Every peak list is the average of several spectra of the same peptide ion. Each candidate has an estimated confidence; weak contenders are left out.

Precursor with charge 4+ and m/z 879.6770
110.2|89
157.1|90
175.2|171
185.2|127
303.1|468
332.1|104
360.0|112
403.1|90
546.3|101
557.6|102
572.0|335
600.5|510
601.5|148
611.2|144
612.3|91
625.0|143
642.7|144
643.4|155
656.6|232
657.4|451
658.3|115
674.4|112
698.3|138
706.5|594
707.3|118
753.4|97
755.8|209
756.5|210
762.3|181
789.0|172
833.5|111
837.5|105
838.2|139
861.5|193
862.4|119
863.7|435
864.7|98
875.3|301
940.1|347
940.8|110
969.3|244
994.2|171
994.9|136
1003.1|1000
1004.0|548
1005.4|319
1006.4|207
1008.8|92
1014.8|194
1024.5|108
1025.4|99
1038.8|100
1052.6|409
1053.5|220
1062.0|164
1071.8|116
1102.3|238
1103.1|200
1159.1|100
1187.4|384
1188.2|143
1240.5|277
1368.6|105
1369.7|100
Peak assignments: 175.2 y1 | 303.1 y2 | 546.3 y4 | 762.3 y6 | 861.5 y7 | 1024.5 y8 | 1240.5 y10 | 1003.1 y17 2+ | 1052.6 y18 2+ | 1159.1 y20 2+ | 1187.4 y21 2+ | 940.1 y25 3+ | 1038.8 y28 3+ | 185.2 b2 | 332.1 b3 | 403.1 b4 | 611.2 b6 | 698.3 b7 | 572.0 b11 2+ | 600.5 b12 2+ | 706.5 b14 2+ | 755.8 b15 2+ | 1071.8 b30 3+ | 1368.6 b26-H2O 2+ | 157.1 a2 | 1005.4 b10 or b20 2+ | 875.3 parent-H2O 4+ | 862.4 y7 isotope
Rank 1: ALM[Oxidation]AAHSPPLHGLVVPSEDAHQ[Deamidated]SEYVSEQDKR - 99%
Monoisotopic mass: 3514.6787 Da
Matched intensity: 53%
Bonds covered: 16 of 31
Stretches of unproven order: A1-L2, A5-H6, P8-H11, L13-V14, P16-Q22, S23-E24, S27-E28, Q29-D30

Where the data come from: Derived from Zea mays. The fragmentation method was HCD. The fragment scans are low resolution (about ±0.5 m/z).